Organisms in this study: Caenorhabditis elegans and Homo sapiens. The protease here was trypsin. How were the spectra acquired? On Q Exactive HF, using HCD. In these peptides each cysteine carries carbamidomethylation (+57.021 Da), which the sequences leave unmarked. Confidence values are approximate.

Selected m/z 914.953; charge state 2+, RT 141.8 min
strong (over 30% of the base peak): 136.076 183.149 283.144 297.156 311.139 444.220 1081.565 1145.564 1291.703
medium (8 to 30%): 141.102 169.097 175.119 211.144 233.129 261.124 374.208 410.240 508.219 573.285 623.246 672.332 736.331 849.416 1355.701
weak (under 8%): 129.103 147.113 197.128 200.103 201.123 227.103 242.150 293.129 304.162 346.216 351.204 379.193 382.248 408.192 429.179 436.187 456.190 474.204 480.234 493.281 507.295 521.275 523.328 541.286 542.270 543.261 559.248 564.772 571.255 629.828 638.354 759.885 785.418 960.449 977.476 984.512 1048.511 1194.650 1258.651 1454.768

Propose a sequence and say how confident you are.
1. YFYPLPAQIIDGM[Oxidation]ER (99%)

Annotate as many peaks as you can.
ion	m/z
y1	175.119
y2	304.162
y4	508.219
y5	623.246
y6	736.331
y7	849.416
y8	977.476
y9	1048.511
y10	1145.564
y10(2+)	573.285
y11	1258.651
y11(2+)	629.828
y12	1355.701
y13(2+)	759.885
b2	311.139
b3	474.204
b4	571.255
y4-64	444.220
y5-64	559.248
y6-64	672.332
y7-64	785.418
y8-17	960.449
y8-18(2+)	480.234
y9-64	984.512
y10-64	1081.565
y10-64(2+)	541.286
y10-17(2+)	564.772
y11-64	1194.650
y12-64	1291.703
y13-64	1454.768
b2-18	293.129
b3-18	456.190
a2	283.144
a4	543.261
PA-28 internal	141.102
PA internal	169.097
PL-28 internal	183.149
AQ internal	200.103
PL internal	211.144
YP-28 internal	233.129
QI internal	242.150
YP internal	261.124
PAQ internal	297.156
YPL internal	374.208
FYP internal	408.192
LPAQ internal	410.240
PLPAQ internal	507.295
FYPL internal	521.275
PAQII internal	523.328
PAQIID internal	638.354
imm. Y	136.076

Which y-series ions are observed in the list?
y1, y2, y4, y5, y6, y7, y8, y9, y10, y11, y12 and y13.

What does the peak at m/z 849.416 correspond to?
The identity of the m/z 849.416 peak is y7: the last 7 residues (IIDGMER), charge 1+.

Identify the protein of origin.
Thioredoxin domain-containing protein (txdc-12.2, Q9N5S7, Caenorhabditis elegans), residues 137 to 151.